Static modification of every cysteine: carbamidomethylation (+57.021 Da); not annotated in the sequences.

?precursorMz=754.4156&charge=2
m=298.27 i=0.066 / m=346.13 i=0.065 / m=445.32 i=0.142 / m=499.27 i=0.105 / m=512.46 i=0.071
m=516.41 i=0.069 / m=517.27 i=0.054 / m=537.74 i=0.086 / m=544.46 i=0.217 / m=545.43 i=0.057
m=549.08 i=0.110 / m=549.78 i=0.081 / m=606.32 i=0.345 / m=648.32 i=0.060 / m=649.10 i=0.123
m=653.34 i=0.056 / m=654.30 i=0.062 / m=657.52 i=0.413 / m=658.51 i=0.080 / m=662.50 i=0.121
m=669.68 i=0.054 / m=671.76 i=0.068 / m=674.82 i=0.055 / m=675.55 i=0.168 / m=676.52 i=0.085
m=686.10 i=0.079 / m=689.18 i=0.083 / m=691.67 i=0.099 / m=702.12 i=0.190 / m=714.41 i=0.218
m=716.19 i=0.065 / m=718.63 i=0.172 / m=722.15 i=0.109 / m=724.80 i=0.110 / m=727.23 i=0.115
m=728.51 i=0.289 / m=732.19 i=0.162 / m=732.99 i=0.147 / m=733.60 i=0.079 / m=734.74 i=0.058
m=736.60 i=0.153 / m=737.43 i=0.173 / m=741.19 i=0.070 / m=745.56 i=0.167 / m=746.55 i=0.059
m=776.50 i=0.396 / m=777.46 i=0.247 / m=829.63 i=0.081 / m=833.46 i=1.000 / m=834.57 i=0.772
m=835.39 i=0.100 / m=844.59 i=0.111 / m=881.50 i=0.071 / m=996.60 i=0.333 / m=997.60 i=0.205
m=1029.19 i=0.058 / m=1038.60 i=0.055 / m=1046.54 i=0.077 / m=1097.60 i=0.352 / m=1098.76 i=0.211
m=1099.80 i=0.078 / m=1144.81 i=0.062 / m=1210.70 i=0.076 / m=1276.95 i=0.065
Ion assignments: 298.27 is b3, 346.13 is y3, 445.32 is y4, 512.46 is b5, 516.41 is y5, 657.52 is b6-H2O, 658.51 is b6-H2O M+1, 662.50 is y12++, 675.55 is b6, 676.52 is b6 M+1, 714.41 is b7-H2O, 745.56 is prec-H2O++, 776.50 is y7, 777.46 is y7 M+1, 829.63 is b8, 833.46 is y8, 996.60 is y9, 997.60 is y9 M+1, 1097.60 is y10, 1098.76 is y10 M+1, 1144.81 is b11-H2O, 1210.70 is y11
Interpretation: ALLITYGPYAVNGR, secure
Chemical formula: C70H110N18O19
Monoisotopic mass: 1506.8195 Da
Source protein: Methyltransferase-like 26 (METTL26, A0A8P0NKP5)
Position in protein: 134-147
Species: Canis lupus
Residues the ladder does not order: A1-L2, N12-R14

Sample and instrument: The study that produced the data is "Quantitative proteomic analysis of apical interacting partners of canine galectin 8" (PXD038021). Sample organism: Canis lupus familiaris. Conditions of this sample: treatment: GST-galectin 8 pull-down; extract: apical biotinylation and two-step affinity purification. The protease here was trypsin. Fragmentation was carried out by CID, with LTQ Orbitrap Elite as the instrument. Fragment masses are of low resolution, good to about 0.5 m/z.